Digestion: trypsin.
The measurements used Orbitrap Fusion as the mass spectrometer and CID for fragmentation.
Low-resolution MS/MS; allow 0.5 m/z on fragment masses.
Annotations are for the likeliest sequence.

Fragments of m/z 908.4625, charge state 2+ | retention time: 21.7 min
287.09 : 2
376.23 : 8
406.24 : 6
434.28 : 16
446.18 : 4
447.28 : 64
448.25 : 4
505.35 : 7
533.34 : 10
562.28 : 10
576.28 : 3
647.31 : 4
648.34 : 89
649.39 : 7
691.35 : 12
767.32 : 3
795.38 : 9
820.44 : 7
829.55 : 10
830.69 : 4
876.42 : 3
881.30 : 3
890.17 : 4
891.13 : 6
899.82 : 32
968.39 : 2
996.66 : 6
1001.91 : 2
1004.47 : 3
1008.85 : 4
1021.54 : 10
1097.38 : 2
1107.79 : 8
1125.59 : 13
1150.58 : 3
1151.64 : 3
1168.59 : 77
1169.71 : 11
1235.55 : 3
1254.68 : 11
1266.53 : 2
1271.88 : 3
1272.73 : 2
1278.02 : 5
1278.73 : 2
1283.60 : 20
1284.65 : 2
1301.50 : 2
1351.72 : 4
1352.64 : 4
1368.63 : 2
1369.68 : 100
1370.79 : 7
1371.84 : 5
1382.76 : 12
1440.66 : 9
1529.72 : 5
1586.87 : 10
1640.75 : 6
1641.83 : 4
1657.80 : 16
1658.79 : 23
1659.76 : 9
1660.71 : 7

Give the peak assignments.
b10 at 1369.68, b4 at 648.34, y8 at 1168.59, y2 at 447.28, prec-H2O++ at 899.82, y9 at 1283.60, b2 at 434.28, b8 at 1125.59, y4 at 691.35, y10 at 1382.76, b9 at 1254.68, y8 iso1 at 1169.71, y3 at 562.28, b3 at 533.34, y7 at 1021.54, b11 at 1440.66, b5 at 795.38, y1 at 376.23, a3 at 505.35, b10 iso1 at 1370.79, y5 at 820.44, b4 iso1 at 649.39, a2 at 406.24, y11 at 1529.72, b10-NH3 at 1352.64, b10-H2O at 1351.72, y2 iso1 at 448.25, y8-H2O at 1150.58, y7-NH3 at 1004.47, y9 iso1 at 1284.65, y9-NH3 at 1266.53, b1 at 287.09

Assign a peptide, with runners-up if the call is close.
- [+229.1629]-GFVDFNSEEDAK[+229.1629] (high, 99%)

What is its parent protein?
Nucleolin (NCL, P19338), residues 613 to 624.

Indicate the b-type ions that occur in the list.
b1, b2, b3, b4, b5, b8, b9, b10 and b11.

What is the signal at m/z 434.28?
m/z 434.28 = b2; the first 2 residues (GF), charge 1+.

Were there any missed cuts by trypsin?
No missed cleavages.